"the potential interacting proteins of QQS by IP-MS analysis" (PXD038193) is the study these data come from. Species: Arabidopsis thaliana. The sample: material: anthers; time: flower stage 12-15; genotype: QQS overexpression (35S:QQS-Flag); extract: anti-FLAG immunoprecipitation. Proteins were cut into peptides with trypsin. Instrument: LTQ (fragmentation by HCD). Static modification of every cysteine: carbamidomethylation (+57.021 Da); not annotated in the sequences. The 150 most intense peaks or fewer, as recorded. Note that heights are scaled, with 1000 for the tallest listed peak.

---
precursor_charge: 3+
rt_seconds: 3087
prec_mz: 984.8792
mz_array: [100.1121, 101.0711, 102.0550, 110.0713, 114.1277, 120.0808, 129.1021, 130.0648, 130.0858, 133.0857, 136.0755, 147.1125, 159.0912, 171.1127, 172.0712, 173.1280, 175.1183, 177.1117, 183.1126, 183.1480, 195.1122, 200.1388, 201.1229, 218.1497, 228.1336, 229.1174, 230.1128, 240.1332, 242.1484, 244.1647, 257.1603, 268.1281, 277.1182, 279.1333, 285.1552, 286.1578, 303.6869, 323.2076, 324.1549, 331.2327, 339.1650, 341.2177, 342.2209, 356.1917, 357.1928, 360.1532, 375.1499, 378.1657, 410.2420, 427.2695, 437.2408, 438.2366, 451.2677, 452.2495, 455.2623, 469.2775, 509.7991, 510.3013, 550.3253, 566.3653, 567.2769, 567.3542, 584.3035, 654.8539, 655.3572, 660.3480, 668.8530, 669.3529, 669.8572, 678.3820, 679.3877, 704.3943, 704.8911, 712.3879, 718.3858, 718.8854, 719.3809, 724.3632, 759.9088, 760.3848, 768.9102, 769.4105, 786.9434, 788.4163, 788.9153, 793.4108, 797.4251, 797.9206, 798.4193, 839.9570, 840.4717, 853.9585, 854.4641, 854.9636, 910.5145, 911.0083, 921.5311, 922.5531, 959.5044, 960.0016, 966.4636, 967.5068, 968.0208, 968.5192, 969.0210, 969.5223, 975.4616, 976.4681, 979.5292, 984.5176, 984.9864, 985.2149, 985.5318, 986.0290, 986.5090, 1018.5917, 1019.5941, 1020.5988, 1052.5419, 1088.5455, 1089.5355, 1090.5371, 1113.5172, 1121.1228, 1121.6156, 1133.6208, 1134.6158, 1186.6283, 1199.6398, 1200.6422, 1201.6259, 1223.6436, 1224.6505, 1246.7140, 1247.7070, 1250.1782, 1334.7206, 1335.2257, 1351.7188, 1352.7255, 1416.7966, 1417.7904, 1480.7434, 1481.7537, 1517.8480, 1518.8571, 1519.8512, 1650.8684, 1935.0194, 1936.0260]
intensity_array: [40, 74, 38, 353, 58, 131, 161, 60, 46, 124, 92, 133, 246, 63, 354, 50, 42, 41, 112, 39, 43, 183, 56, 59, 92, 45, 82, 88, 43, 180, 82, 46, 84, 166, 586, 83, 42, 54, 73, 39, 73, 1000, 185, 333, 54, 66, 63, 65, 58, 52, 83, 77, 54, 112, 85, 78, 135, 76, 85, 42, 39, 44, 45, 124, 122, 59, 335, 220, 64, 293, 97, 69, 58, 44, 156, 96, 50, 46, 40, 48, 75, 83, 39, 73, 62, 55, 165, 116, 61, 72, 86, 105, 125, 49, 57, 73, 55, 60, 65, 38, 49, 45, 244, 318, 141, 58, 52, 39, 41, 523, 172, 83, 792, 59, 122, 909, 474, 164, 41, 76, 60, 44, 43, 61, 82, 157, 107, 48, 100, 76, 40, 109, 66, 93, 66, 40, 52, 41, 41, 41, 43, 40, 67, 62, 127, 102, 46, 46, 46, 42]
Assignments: immonium Q = 101.0711; immonium E = 102.0550; immonium H = 110.0713; y_1-H2O = 129.1021; y_1-NH3 = 130.0858; immonium Y = 136.0755; y_1 = 147.1125; y_3++ = 171.1127; b_2 = 172.0712; internal VT-CO = 173.1280; internal VT-H2O = 183.1126; internal PP = 195.1122; internal VT = 201.1229; internal VE = 229.1174; internal IQ = 242.1484; y_2 = 244.1647; a_3 = 257.1603; b_3-NH3 = 268.1281; b_3 = 285.1552; b_3 M+1 = 286.1578; y_3-H2O = 323.2076; internal PPE = 324.1549; b_4-NH3 = 339.1650; y_3 = 341.2177; y_3 M+1 = 342.2209; b_4 = 356.1917; b_4 M+1 = 357.1928; internal PPEL = 437.2408; b_5-NH3 = 438.2366; y_4-H2O = 451.2677; y_4-NH3 = 452.2495; b_5 = 455.2623; y_4 = 469.2775; y_9++ = 509.7991; y_9++ M+1 = 510.3013; internal PPELI = 550.3253; b_6-NH3 = 567.2769; b_6 = 584.3035; b_12-NH3++ = 660.3480; b_12++ = 668.8530; b_12++ M+1 = 669.3529; b_12++ M+2 = 669.8572; internal PPELIQ = 678.3820; internal PPELIQ M+1 = 679.3877; b_7 = 712.3879; b_13++ = 718.3858; b_13++ M+1 = 718.8854; b_13++ M+2 = 719.3809; b_14-H2O++ = 759.9088; b_14++ = 768.9102; b_14++ M+1 = 769.4105; b_15-H2O++ = 788.4163; b_15-H2O++ M+1 = 788.9153; b_15++ = 797.4251; b_15++ M+1 = 797.9206; b_15++ M+2 = 798.4193; b_16++ = 853.9585; b_16++ M+1 = 854.4641; b_16++ M+2 = 854.9636; b_17++ = 910.5145; b_17++ M+1 = 911.0083; y_8 = 921.5311; b_18-NH3++ = 959.5044; b_18-NH3++ M+1 = 960.0016; b_18++ = 968.0208; b_18++ M+1 = 968.5192; b_18++ M+2 = 969.0210; b_18++ M+3 = 969.5223; y_9 = 1018.5917; y_9 M+1 = 1019.5941; y_9 M+2 = 1020.5988; y_20++ = 1121.1228; y_20++ M+1 = 1121.6156; y_10 = 1133.6208; y_10 M+1 = 1134.6158; b_11 = 1199.6398; b_11 M+1 = 1200.6422; y_11 = 1246.7140; y_11 M+1 = 1247.7070; y_24++ = 1334.7206; y_24++ M+1 = 1335.2257; y_13 = 1416.7966; y_13 M+1 = 1417.7904; y_14 = 1517.8480; y_14 M+1 = 1518.8571; y_14 M+2 = 1519.8512; b_18 = 1935.0194; b_18 M+1 = 1936.0260
Candidates:
- NGIAVEKPIYNHVTGLLDPPELIQPPK 99%
Formula: C136H218N34O39; Calculated mass: 2951.6120 Da; Share of listed intensity explained: 67%; Protein: Phosphoribulokinase, chloroplastic (At1g32060, P25697); Position in protein: 139-165; Observed mass: 2951.616 Da